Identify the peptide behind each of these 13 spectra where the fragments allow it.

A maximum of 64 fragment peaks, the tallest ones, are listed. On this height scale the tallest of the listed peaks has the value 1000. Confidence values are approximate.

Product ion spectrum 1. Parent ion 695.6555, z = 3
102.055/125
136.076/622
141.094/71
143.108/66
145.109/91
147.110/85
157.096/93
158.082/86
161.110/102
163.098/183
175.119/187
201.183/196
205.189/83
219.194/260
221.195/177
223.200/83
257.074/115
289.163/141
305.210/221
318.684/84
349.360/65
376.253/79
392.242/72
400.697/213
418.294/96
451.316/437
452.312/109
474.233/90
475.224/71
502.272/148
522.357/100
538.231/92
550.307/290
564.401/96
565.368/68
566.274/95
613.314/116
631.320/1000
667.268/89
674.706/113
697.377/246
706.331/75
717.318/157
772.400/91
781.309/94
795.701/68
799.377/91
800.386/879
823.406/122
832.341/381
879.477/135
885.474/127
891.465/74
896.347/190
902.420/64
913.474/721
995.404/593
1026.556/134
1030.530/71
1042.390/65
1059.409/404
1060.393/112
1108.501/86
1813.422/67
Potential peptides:
  [iTRAQ8plex]-STGFCLIYDNEESM[Oxidation]R - 0.99
Labelled peaks:
| m/z | ion |
|---|---|
| 102.06 | imm(E) |
| 136.08 | imm(Y) |
| 175.12 | y1 |
| 305.21 | intact tag |
| 392.24 | b1 |
| 538.23 | y4 |
| 550.31 | b3 |
| 667.27 | y5 |
| 697.38 | b4 |
| 717.32 | y6-CH4SO |
| 781.31 | y6 |
| 800.39 | b5 |
| 832.34 | y7-CH4SO |
| 885.47 | a6 |
| 896.35 | y7 |
| 913.47 | b6 |
| 995.40 | y8-CH4SO |
| 1026.56 | b7 |
| 1042.39 | y8-NH3 |
| 1059.41 | y8 |

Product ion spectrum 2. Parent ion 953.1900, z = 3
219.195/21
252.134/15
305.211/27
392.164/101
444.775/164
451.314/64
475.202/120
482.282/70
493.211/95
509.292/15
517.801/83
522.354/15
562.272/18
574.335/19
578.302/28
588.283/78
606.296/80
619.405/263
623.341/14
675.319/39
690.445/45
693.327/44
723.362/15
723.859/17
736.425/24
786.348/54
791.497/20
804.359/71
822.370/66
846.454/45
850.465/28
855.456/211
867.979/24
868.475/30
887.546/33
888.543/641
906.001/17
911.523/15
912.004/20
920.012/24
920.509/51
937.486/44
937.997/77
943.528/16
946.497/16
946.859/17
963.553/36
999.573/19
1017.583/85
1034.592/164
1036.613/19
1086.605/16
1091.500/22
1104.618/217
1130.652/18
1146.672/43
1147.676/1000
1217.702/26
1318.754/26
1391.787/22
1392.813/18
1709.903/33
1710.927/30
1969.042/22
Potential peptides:
  [iTRAQ8plex]-NGFINLAIPFM[Oxidation]TLSEPTAPAK[iTRAQ8plex] picked at isotope +1 - 0.98
Labelled peaks:
| m/z | ion |
|---|---|
| 305.21 | intact tag |
| 392.16 | int. PFM[Oxidation] |
| 444.78 | y6^2+ |
| 451.31 | y1 |
| 493.21 | int. PFM[Oxidation]T |
| 509.29 | y7^2+ |
| 522.35 | y2 |
| 606.30 | int. PFM[Oxidation]TL |
| 619.41 | y3 |
| 623.34 | b3 |
| 690.45 | y4 |
| 693.33 | int. PFM[Oxidation]TLS |
| 736.43 | b4 |
| 791.50 | y5 |
| 846.45 | y13-H2O^2+ |
| 850.47 | b5 |
| 855.46 | y13^2+ |
| 888.54 | y6 |
| 912.00 | y14^2+ |
| 946.86 | precursor-H2O^3+ |
| 963.55 | b6 |
| 999.57 | y7-H2O |
| 1017.58 | y7 |
| 1034.59 | b7 |
| 1086.61 | y8-H2O |
| 1104.62 | y8 |
| 1130.65 | b8-NH3 |
| 1147.68 | b8 |
| 1217.70 | y9 |
| 1318.75 | y10 |
| 1391.79 | b10 |
| 1709.90 | y13 |
| 1969.04 | b15 |

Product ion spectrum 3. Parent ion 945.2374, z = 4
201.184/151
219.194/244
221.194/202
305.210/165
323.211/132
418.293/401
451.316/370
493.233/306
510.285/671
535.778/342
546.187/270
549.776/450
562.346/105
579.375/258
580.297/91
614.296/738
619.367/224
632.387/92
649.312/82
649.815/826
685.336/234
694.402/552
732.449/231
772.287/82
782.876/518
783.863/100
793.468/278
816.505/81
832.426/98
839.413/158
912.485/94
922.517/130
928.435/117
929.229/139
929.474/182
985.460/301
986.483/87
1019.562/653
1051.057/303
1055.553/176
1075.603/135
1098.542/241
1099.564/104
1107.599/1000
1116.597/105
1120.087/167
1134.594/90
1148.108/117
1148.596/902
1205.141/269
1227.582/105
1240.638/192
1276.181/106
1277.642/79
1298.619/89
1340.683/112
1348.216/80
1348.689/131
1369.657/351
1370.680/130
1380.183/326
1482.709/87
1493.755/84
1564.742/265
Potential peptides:
  [iTRAQ8plex]-ISMM[Dioxidation]EGIEAAIGEK[iTRAQ8plex]LPAM[Oxidation]DDPEVDQK[iTRAQ8plex] - 0.45
  [iTRAQ8plex]-ISM[Dioxidation]MEGIEAAIGEK[iTRAQ8plex]LPAM[Oxidation]DDPEVDQK[iTRAQ8plex] - 0.40
  anything else - 0.15
Localization is not certain.
Labelled peaks for the leading candidate:
| m/z | ion |
|---|---|
| 305.21 | intact tag |
| 418.29 | b1 |
| 451.32 | y1 |
| 510.29 | y6^2+ |
| 546.19 | int. PAM[Oxidation]DD |
| 562.35 | y2-NH3 |
| 579.38 | y2 |
| 619.37 | int. GEK[iTRAQ8plex] |
| 694.40 | y3 |
| 732.45 | int. IGEK[iTRAQ8plex] |
| 782.88 | y11^2+ |
| 793.47 | y4 |
| 839.41 | y12^2+ |
| 922.52 | y5 |
| 928.44 | b5 |
| 985.46 | b6 |
| 1019.56 | y6 |
| 1051.06 | b14^2+ |
| 1055.55 | y13^2+ |
| 1098.54 | b7 |
| 1107.60 | b15^2+ |
| 1116.60 | y15-CH4SO^2+ |
| 1120.09 | y14^2+ |
| 1134.59 | y7 |
| 1148.60 | y15^2+ |
| 1205.14 | y16^2+ |
| 1227.58 | b8 |
| 1276.18 | y18^2+ |
| 1298.62 | b9 |
| 1340.68 | y19^2+ |
| 1369.66 | b10 |
| 1380.18 | b20^2+ |
| 1564.74 | y11 |

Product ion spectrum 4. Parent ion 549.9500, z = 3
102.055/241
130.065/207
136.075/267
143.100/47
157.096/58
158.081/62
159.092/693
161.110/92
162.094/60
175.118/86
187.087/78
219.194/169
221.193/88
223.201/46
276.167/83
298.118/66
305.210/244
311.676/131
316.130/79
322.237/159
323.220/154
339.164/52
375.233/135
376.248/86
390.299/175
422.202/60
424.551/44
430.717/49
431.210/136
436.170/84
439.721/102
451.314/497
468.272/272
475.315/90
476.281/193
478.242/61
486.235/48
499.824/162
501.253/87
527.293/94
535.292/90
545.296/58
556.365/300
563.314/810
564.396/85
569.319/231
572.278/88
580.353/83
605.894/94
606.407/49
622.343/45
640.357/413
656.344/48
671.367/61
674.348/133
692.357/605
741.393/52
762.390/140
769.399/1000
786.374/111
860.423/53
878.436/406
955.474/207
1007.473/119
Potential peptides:
  [iTRAQ8plex]-YTAEWESTVTR picked at isotope +1 - 0.99
Labelled peaks:
| m/z | ion |
|---|---|
| 102.06 | imm(E) |
| 136.08 | imm(Y) |
| 159.09 | imm(W) |
| 175.12 | y1 |
| 276.17 | y2 |
| 298.12 | int. EW-H2O |
| 305.21 | intact tag |
| 316.13 | int. EW |
| 375.23 | y3 |
| 430.72 | y7-H2O^2+ |
| 431.21 | y7-NH3^2+ |
| 439.72 | y7^2+ |
| 468.27 | b1 |
| 476.28 | y4 |
| 545.30 | y5-H2O |
| 563.31 | y5 |
| 569.32 | b2 |
| 622.34 | b3-H2O |
| 640.36 | b3 |
| 674.35 | y6-H2O |
| 692.36 | y6 |
| 769.40 | b4 |
| 860.42 | y7-H2O |
| 878.44 | y7 |
| 955.47 | b5 |
| 1007.47 | y8 |

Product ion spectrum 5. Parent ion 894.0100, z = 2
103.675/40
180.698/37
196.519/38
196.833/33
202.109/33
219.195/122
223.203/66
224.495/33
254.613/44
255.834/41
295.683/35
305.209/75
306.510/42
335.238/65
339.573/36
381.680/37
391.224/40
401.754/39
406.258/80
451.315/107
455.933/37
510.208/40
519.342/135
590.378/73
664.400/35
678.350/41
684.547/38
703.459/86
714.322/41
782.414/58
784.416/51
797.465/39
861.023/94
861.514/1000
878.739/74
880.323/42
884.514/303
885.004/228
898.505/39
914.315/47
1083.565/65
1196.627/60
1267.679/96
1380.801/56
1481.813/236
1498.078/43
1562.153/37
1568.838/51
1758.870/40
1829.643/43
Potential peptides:
  [iTRAQ8plex]-TIAIADEVM[Oxidation]AK[iTRAQ8plex] picked at isotope +1 - 0.99
Labelled peaks:
| m/z | ion |
|---|---|
| 305.21 | intact tag |
| 406.26 | b1 |
| 451.32 | y1 |
| 519.34 | b2 |
| 590.38 | b3 |
| 703.46 | b4 |
| 861.51 | precursor-CH4SO^2+ |
| 885.00 | precursor-NH3^2+ |
| 1083.57 | y7 |
| 1267.68 | y9 |

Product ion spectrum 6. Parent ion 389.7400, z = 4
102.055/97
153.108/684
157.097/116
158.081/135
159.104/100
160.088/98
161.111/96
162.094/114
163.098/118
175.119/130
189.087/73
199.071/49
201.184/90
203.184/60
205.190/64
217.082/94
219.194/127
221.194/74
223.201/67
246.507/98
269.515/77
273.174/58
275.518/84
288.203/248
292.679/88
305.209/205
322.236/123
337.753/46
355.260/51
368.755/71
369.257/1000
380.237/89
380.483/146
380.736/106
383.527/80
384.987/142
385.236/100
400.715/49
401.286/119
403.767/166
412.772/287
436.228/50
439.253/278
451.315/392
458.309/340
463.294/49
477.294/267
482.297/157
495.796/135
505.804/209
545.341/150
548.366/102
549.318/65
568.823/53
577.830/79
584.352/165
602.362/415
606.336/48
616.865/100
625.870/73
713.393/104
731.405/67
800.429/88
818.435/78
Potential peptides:
  [iTRAQ8plex]-K[iTRAQ8plex]SEGSGLLR picked at isotope +1 - 0.99
Labelled peaks:
| m/z | ion |
|---|---|
| 102.06 | imm(E) |
| 175.12 | y1 |
| 189.09 | int. SE-CO |
| 199.07 | int. SE-H2O |
| 217.08 | int. SE |
| 273.17 | y5^2+ |
| 288.20 | y2 |
| 292.68 | y6-H2O^2+ |
| 369.26 | b1^2+ |
| 384.99 | precursor-H2O^4+ |
| 385.24 | precursor-NH3^4+ |
| 400.72 | y8-H2O^2+ |
| 401.29 | y3 |
| 403.77 | b2-H2O^2+ |
| 412.77 | b2^2+ |
| 458.31 | y4 |
| 477.29 | b3^2+ |
| 505.80 | b4^2+ |
| 545.34 | y5 |
| 549.32 | b5^2+ |
| 568.82 | b6-H2O^2+ |
| 577.83 | b6^2+ |
| 584.35 | y6-H2O |
| 602.36 | y6 |
| 625.87 | b7-NH3^2+ |
| 713.39 | y7-H2O |
| 731.41 | y7 |
| 800.43 | y8-H2O |
| 818.44 | y8 |

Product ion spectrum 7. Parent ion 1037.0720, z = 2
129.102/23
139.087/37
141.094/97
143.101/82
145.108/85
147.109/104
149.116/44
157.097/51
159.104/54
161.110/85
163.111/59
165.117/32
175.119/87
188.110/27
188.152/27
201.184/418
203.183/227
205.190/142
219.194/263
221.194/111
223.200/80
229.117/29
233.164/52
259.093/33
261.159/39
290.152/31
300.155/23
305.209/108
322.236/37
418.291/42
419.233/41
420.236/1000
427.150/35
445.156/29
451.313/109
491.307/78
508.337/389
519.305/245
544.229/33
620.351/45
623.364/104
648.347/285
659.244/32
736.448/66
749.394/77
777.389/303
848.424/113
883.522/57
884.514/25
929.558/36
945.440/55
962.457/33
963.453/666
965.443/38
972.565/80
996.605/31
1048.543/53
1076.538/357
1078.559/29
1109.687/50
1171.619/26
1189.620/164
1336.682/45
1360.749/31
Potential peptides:
  [iTRAQ8plex]-DVEEADLLFLDGK[iTRAQ8plex] picked at isotope +1 - 0.99
Labelled peaks:
| m/z | ion |
|---|---|
| 229.12 | int. VE |
| 233.16 | int. LF-CO |
| 259.09 | int. EE |
| 261.16 | int. LF |
| 300.16 | int. ADL |
| 305.21 | intact tag |
| 420.24 | b1 |
| 445.16 | int. EEAD |
| 451.31 | y1 |
| 491.31 | a2 |
| 508.34 | y2 |
| 519.31 | b2 |
| 620.35 | a3 |
| 623.36 | y3 |
| 648.35 | b3 |
| 736.45 | y4 |
| 749.39 | a4 |
| 777.39 | b4 |
| 848.42 | b5 |
| 883.52 | y5 |
| 945.44 | b6-H2O |
| 963.45 | b6 |
| 996.61 | y6 |
| 1048.54 | a7 |
| 1076.54 | b7 |
| 1109.69 | y7 |
| 1171.62 | b8-H2O |
| 1189.62 | b8 |
| 1336.68 | b9 |

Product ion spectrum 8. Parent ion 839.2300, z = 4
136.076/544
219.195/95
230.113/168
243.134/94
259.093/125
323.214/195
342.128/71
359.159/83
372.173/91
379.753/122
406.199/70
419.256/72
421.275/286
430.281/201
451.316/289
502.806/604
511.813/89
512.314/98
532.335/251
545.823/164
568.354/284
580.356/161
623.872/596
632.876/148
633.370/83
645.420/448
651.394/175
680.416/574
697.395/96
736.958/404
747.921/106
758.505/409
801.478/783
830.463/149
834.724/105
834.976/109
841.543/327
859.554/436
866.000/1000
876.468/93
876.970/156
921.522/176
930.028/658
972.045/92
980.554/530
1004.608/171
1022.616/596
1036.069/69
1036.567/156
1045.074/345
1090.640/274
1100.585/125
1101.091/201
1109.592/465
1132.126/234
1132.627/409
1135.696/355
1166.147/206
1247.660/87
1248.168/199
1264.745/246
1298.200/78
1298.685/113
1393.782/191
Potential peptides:
  [iTRAQ8plex]-NLILTYIEETQEEILRPLTQAEK[iTRAQ8plex] picked at isotope +1 - 0.99
Labelled peaks:
| m/z | ion |
|---|---|
| 136.08 | imm(Y) |
| 230.11 | int. TQ |
| 243.13 | int. IE |
| 259.09 | int. EE |
| 372.17 | int. IEE |
| 406.20 | int. YIE |
| 419.26 | b1 |
| 451.32 | y1 |
| 512.31 | int. EILR |
| 532.34 | b2 |
| 545.82 | y7^2+ |
| 580.36 | y2 |
| 623.87 | y8^2+ |
| 645.42 | b3 |
| 651.39 | y3 |
| 680.42 | y9^2+ |
| 736.96 | y10^2+ |
| 758.51 | b4 |
| 801.48 | y11^2+ |
| 834.72 | precursor-NH3^4+ |
| 834.98 | precursor-NH3^4+ M+1 |
| 841.54 | b5-H2O |
| 859.55 | b5 |
| 866.00 | y12^2+ |
| 921.52 | y13-NH3^2+ |
| 930.03 | y13^2+ |
| 972.05 | y14-NH3^2+ |
| 980.55 | y14^2+ |
| 1004.61 | b6-H2O |
| 1022.62 | b6 |
| 1036.07 | y15-H2O^2+ |
| 1036.57 | y15-NH3^2+ |
| 1045.07 | y15^2+ |
| 1090.64 | y7 |
| 1100.59 | y16-H2O^2+ |
| 1101.09 | y16-NH3^2+ |
| 1109.59 | y16^2+ |
| 1132.13 | b16^2+ |
| 1132.63 | b16^2+ M+1 |
| 1135.70 | b7 |
| 1166.15 | y17^2+ |
| 1247.66 | y18^2+ |
| 1248.17 | y18^2+ M+1 |
| 1264.75 | b8 |
| 1298.20 | y19^2+ |
| 1393.78 | b9 |

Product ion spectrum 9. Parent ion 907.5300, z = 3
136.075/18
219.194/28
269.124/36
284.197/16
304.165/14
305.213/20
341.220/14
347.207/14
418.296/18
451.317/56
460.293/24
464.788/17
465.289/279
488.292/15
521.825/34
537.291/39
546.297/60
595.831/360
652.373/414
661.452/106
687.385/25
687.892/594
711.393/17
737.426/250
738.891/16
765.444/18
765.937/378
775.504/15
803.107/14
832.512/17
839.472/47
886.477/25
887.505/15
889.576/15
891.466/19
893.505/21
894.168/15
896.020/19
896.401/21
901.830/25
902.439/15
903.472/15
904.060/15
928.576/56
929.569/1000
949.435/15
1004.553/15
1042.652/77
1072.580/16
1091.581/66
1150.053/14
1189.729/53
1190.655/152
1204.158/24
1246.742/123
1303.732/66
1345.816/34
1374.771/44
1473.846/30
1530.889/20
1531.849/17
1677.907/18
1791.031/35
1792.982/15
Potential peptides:
  [iTRAQ8plex]-TLEGADSLVIAVGFIPGNPLK[iTRAQ8plex] picked at isotope +1 - 0.98
Labelled peaks:
| m/z | ion |
|---|---|
| 269.12 | int. PGN |
| 284.20 | int. VIA |
| 304.17 | int. VGF |
| 305.21 | intact tag |
| 341.22 | int. IAVG |
| 451.32 | y1 |
| 465.29 | y6^2+ |
| 521.83 | y7^2+ |
| 661.45 | y3 |
| 687.39 | b4-H2O |
| 775.50 | y4 |
| 832.51 | y5 |
| 891.47 | b6 |
| 929.57 | y6 |
| 1042.65 | y7 |
| 1091.58 | b8 |
| 1189.73 | y8 |
| 1190.66 | b9 |
| 1246.74 | y9 |
| 1303.73 | b10 |
| 1345.82 | y10 |
| 1374.77 | b11 |
| 1473.85 | b12 |
| 1530.89 | b13 |
| 1677.91 | b14 |
| 1791.03 | b15 |

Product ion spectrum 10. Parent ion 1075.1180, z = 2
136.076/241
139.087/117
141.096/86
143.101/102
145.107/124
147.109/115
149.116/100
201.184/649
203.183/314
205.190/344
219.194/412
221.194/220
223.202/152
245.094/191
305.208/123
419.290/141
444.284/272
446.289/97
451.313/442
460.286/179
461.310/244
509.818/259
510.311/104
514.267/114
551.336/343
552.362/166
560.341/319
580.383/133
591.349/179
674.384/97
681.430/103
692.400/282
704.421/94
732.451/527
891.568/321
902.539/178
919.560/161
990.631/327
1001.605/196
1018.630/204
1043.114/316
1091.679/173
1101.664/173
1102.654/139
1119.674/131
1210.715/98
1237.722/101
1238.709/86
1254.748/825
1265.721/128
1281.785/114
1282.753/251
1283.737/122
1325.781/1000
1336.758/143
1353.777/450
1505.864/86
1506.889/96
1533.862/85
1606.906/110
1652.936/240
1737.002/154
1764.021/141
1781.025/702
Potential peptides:
  [iTRAQ8plex]-RFTPIVTYAPM[Oxidation]TK[iTRAQ8plex] - 0.95
Labelled peaks:
| m/z | ion |
|---|---|
| 136.08 | imm(Y) |
| 305.21 | intact tag |
| 451.31 | y1 |
| 461.31 | b1 |
| 509.82 | b6^2+ |
| 551.34 | b7-H2O^2+ |
| 552.36 | y2 |
| 560.34 | b7^2+ |
| 580.38 | a2 |
| 591.35 | b2-NH3 |
| 681.43 | a3 |
| 692.40 | b3-NH3 |
| 732.45 | y4-CH4SO |
| 891.57 | a5 |
| 902.54 | b5-NH3 |
| 919.56 | b5 |
| 990.63 | a6 |
| 1001.61 | b6-NH3 |
| 1018.63 | b6 |
| 1043.11 | precursor-CH4SO^2+ |
| 1091.68 | a7 |
| 1101.66 | b7-H2O |
| 1102.65 | b7-NH3 |
| 1119.67 | b7 |
| 1265.72 | b8-NH3 |
| 1325.78 | a9 |
| 1336.76 | b9-NH3 |
| 1353.78 | b9 |
| 1533.86 | b11-CH4SO |

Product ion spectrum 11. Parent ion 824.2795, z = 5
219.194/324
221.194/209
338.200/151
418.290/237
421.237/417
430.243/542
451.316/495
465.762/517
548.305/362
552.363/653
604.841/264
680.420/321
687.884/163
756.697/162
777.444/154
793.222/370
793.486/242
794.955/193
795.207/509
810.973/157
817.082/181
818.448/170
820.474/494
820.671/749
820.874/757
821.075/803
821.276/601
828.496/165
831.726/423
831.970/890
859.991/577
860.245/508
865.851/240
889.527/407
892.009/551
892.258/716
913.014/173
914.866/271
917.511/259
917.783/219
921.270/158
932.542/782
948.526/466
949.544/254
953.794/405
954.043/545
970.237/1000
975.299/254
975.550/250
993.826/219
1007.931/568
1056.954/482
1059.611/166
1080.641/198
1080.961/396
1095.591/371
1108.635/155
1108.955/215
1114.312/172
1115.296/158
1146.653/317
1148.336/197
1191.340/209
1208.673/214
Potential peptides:
  [iTRAQ8plex]-LQETTAFLLEALK[iTRAQ8plex]ENK[iTRAQ8plex]PEHAFLQTK[iTRAQ8plex] picked at isotope +1 - 0.75
  [iTRAQ8plex]-LQETTAFLLEALK[iTRAQ8plex]EN[Deamidated]K[iTRAQ8plex]PEHAFLQTK[iTRAQ8plex] - 0.20
Either deamidation, or the instrument picked a heavier isotope.
Labelled peaks for the leading candidate:
| m/z | ion |
|---|---|
| 418.29 | b1 |
| 451.32 | y1 |
| 552.36 | y2 |
| 680.42 | y3 |
| 687.88 | y9^2+ |
| 820.47 | precursor-H2O^5+ |
| 820.67 | precursor-NH3^5+ |
| 820.87 | precursor-NH3^5+ M+1 |
| 821.08 | precursor-NH3^5+ M+2 |
| 821.28 | precursor-NH3^5+ M+3 |
| 865.85 | y14^3+ |
| 889.53 | y15^3+ |
| 914.87 | b16^3+ |
| 932.54 | y16^3+ |
| 948.53 | b6 |
| 970.24 | y17^3+ |
| 1007.93 | y18^3+ |
| 1056.95 | y19^3+ |
| 1059.61 | b20^3+ |
| 1080.64 | y20^3+ |
| 1095.59 | b7 |
| 1108.64 | b21^3+ |
| 1114.31 | y21^3+ |
| 1146.65 | b15-H2O^2+ |
| 1208.67 | b8 |

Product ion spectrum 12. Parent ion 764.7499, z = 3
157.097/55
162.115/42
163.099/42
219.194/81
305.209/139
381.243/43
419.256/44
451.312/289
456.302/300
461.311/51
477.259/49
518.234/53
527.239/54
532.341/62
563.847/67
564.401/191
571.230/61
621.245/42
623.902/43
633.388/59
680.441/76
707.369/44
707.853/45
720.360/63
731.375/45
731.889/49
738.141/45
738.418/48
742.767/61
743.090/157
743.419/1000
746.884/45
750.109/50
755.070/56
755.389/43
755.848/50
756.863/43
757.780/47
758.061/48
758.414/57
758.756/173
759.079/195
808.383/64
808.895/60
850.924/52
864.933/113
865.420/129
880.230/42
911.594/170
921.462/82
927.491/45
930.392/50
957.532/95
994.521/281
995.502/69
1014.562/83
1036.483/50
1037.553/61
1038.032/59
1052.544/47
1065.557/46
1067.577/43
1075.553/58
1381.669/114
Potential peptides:
  [iTRAQ8plex]-GN[Deamidated]NDM[Oxidation]LSISQPHIIK[iTRAQ8plex] - 0.35
  anything else - 0.65
Labelled peaks:
| m/z | ion |
|---|---|
| 305.21 | intact tag |
| 451.31 | y1 |
| 456.30 | y5^2+ |
| 477.26 | b2 |
| 563.85 | y7^2+ |
| 564.40 | y2 |
| 743.42 | precursor-CH4SO^3+ |
| 758.76 | precursor-H2O^3+ |
| 759.08 | precursor-NH3^3+ |
| 808.38 | b12^2+ |
| 864.93 | b13^2+ |
| 911.59 | y5 |
| 921.46 | b14^2+ |
| 1381.67 | b10 |

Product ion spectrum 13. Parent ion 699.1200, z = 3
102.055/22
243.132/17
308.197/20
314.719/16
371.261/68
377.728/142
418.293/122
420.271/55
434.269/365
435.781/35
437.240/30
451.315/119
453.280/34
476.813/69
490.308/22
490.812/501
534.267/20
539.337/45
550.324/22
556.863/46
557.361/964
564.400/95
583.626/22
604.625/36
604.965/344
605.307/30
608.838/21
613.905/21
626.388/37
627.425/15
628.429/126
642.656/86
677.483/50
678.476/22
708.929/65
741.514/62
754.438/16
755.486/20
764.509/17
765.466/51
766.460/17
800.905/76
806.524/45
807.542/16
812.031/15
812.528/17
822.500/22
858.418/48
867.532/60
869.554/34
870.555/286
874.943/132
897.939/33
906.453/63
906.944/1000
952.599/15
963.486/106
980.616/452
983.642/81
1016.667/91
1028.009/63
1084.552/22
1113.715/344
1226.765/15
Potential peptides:
  [iTRAQ8plex]-ALHQLLPPIEILK[iTRAQ8plex] picked at isotope +2 - 0.95
Labelled peaks:
| m/z | ion |
|---|---|
| 102.06 | imm(E) |
| 243.13 | int. IE |
| 308.20 | int. LPP |
| 377.73 | b4^2+ |
| 434.27 | b5^2+ |
| 437.24 | int. PPIE |
| 451.32 | y1 |
| 490.81 | b6^2+ |
| 539.34 | b7^2+ |
| 550.32 | int. PPIEI |
| 557.36 | y7^2+ |
| 564.40 | y2 |
| 613.91 | y8^2+ |
| 626.39 | b3 |
| 677.48 | y3 |
| 708.93 | b10^2+ |
| 765.47 | b11^2+ |
| 806.52 | y4 |
| 867.53 | b5 |
| 980.62 | b6 |
| 1016.67 | y6 |
| 1113.72 | y7 |

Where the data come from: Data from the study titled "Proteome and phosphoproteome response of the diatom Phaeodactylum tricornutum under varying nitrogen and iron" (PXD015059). In terms of species, the sample is from Phaeodactylum tricornutum. Proteolytic enzyme: trypsin. Instrument used: LTQ Orbitrap Velos.